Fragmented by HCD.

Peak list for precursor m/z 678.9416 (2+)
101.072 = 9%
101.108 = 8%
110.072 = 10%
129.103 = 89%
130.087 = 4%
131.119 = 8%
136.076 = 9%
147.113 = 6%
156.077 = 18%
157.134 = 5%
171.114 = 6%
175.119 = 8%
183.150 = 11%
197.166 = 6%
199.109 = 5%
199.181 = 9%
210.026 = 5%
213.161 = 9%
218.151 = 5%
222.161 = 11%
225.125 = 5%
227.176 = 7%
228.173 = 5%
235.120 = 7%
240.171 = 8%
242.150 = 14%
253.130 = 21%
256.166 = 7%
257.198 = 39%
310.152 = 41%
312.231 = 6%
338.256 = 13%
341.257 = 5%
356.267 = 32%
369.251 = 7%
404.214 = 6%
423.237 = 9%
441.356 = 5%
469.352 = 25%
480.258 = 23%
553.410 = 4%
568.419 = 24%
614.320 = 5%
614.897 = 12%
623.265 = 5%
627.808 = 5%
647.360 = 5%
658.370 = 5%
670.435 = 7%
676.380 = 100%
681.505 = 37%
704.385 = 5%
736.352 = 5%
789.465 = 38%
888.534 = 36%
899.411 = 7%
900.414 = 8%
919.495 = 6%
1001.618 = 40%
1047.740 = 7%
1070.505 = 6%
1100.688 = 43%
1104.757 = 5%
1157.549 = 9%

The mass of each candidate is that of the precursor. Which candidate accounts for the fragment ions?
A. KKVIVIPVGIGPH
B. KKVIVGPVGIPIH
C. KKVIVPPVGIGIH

A, which is KKVIVIPVGIGPH. b and y ions that find a matching peak: 19 for A, 10 for B and 10 for C.

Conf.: 99%
Peak annotations: a1 = 101.108; imm(H) = 110.072; y1 = 156.077; int GI = 171.114; int VI = 213.161; int KV = 228.173; y2-H2O = 235.120; b2-NH3 = 240.171; y2 = 253.130; b2 = 257.198; y3 = 310.152; int VIV = 312.231; b3-H2O = 338.256; b6++ = 341.257; b3 = 356.267; y4 = 423.237; a4 = 441.356; b4 = 469.352; y5 = 480.258; b5 = 568.419; y12++ = 614.897; precursor-NH3++ = 670.435; y7 = 676.380; b6 = 681.505; y8 = 789.465; y9 = 888.534; y10 = 1001.618; b10 = 1047.740; y11 = 1100.688; b11 = 1104.757